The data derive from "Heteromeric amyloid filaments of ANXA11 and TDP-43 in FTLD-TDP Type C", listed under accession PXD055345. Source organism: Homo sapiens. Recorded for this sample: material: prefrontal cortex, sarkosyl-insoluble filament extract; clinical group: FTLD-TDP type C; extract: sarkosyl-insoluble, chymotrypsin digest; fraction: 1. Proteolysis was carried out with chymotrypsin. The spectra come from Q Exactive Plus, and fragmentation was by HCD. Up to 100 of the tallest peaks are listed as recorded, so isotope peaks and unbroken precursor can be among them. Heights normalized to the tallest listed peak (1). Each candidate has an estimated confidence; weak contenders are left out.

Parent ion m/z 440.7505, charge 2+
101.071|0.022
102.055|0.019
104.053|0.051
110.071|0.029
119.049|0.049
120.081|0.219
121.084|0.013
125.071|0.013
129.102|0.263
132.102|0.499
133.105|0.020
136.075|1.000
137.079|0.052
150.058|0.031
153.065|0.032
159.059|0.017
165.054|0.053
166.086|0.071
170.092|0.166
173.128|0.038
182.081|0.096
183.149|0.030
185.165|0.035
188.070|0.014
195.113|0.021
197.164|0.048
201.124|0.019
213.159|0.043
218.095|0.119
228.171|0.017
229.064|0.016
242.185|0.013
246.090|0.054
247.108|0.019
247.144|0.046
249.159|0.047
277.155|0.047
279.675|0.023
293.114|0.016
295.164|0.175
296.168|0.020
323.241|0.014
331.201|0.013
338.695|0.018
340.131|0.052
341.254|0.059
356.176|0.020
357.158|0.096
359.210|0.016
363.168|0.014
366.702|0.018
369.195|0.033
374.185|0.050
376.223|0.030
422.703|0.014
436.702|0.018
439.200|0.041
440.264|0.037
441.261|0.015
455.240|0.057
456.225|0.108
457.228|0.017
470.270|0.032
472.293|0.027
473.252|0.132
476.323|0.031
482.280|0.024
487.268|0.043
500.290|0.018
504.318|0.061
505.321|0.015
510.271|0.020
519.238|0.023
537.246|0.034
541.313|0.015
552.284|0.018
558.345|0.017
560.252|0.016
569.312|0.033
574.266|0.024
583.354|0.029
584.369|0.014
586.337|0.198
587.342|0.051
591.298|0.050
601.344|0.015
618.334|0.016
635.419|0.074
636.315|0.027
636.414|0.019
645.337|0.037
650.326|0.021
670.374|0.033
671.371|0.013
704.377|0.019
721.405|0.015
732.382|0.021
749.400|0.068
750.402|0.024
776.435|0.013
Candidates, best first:
1. NMKVLYL	99%
Formula: C41H69N9O10S
Monoisotopic mass: 879.4888 Da
Share of listed intensity explained: 57%
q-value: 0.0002
Observed mass: 879.486 Da
Residues whose order the peaks leave open: N1-M2
Matched peaks:
m/z 136.075: Y immonium
m/z 132.102: y1
m/z 586.337: b5
m/z 295.164: y2
m/z 473.252: b4
m/z 218.095: a2
m/z 456.225: b4-NH3
m/z 357.158: b3-NH3
m/z 749.400: b6
m/z 504.318: internal-KVLY
m/z 341.254: internal-KVL
m/z 455.240: b4-H2O
m/z 246.090: b2
m/z 137.079: Y immonium 13C
m/z 587.342: b5 13C
m/z 104.053: M immonium
m/z 374.185: b3
m/z 277.155: y2-H2O
m/z 213.159: internal-VL
m/z 185.165: internal-VL-CO
m/z 569.312: b5-NH3
m/z 376.223: internal-VLY
m/z 472.293: internal-MKVL
m/z 750.402: b6 13C
m/z 133.105: y1 13C
m/z 296.168: y2 13C
m/z 356.176: b3-H2O
m/z 228.171: internal-KV
m/z 558.345: a5
m/z 457.228: b4-NH3 13C
m/z 229.064: b2-NH3
m/z 359.210: internal-MKV
m/z 721.405: a6
m/z 505.321: internal-KVLY 13C